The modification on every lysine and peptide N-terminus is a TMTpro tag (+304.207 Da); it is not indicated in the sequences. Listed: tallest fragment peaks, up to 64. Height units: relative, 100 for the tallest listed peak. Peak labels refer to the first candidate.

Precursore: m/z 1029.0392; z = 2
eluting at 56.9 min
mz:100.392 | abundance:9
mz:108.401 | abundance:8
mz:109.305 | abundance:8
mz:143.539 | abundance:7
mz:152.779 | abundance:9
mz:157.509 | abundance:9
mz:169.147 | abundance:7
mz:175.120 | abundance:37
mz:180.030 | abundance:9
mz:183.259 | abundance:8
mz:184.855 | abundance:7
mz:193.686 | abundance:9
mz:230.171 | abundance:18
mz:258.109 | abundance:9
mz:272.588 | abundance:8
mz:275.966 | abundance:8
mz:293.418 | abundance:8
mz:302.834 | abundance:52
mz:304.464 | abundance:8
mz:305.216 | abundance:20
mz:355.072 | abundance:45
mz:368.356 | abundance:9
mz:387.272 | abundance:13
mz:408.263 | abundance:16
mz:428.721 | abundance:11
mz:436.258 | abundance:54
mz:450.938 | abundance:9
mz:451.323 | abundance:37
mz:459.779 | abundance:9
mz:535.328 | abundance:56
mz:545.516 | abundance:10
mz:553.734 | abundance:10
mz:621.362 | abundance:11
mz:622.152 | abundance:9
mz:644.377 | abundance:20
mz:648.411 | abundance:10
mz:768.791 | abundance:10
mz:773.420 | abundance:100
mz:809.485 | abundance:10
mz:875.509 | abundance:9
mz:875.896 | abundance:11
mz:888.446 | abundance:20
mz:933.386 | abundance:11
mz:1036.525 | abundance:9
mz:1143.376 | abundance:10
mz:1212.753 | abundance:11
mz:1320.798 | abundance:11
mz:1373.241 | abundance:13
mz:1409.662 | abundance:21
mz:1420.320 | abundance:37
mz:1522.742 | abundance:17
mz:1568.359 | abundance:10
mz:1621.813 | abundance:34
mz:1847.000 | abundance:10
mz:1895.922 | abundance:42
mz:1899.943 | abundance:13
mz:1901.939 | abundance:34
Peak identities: 175.120: y1+, 387.272: y3+, 644.377: y5+, 773.420: y6+, 888.446: y7+, 1409.662: y12+, 1522.742: y13+, 1621.813: y14+, 436.258: b1+, 535.328: b2+, 648.411: b3+, 875.509: b6-H2O+, 408.263: a1+, 305.216: intact tag
Best hit: MVLGSTFEDEQEVIR
Match probability: 0.99
Modifications: only the fixed ones | Molecular formula: C83[13C]7H146N20[15N]2O30S | Calculated monoisotopic mass: 2056.0471 Da | Protein: Cytochrome P450 20A1 (Cyp20a1, Q8BKE6) | Protein's organism: Mus musculus | Observed mass: 2056.064 Da

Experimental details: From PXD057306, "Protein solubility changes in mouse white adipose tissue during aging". Sample from Mus musculus. The peptides come from proteins digested with trypsin. The mass spectrometer used was Q Exactive HF, with HCD as the fragmentation method.